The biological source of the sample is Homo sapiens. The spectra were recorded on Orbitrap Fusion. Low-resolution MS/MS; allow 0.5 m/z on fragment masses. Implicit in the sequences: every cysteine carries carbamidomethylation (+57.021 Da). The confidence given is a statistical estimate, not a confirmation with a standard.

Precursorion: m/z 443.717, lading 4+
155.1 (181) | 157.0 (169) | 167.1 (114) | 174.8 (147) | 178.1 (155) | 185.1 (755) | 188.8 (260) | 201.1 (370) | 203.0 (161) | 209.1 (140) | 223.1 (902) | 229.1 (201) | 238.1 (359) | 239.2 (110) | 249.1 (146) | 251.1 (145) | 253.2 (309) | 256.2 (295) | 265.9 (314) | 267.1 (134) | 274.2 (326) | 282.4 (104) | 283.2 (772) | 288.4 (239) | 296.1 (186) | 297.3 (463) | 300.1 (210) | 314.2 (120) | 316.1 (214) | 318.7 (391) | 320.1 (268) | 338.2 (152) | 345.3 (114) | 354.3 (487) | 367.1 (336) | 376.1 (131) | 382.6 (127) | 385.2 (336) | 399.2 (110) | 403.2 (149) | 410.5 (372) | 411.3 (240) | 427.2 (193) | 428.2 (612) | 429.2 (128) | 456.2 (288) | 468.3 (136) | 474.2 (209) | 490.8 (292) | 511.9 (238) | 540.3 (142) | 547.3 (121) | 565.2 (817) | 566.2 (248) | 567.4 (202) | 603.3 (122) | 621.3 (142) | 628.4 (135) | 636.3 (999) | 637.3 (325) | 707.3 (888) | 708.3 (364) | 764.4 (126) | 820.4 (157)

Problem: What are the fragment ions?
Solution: {"185.1": "y1", "300.1": "y2", "428.2": "y3", "565.2": "y4", "636.3": "y5", "707.3": "y6", "354.3": "y6++", "820.4": "y7", "511.9": "y9++", "274.2": "b2", "403.2": "b3", "474.2": "b4", "238.1": "b4++", "621.3": "b5", "167.1": "y1-H2O", "547.3": "y4-H2O", "256.2": "b2-H2O", "456.2": "b4-H2O", "603.3": "b5-H2O", "429.2": "y3 isotope", "566.2": "y4 isotope", "637.3": "y5 isotope", "708.3": "y6 isotope"}

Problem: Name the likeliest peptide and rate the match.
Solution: K[Label:13C(6)15N(2)]HEAFESDLAAHQDR[Label:13C(6)15N(4)]
ID confidence: firm, 99%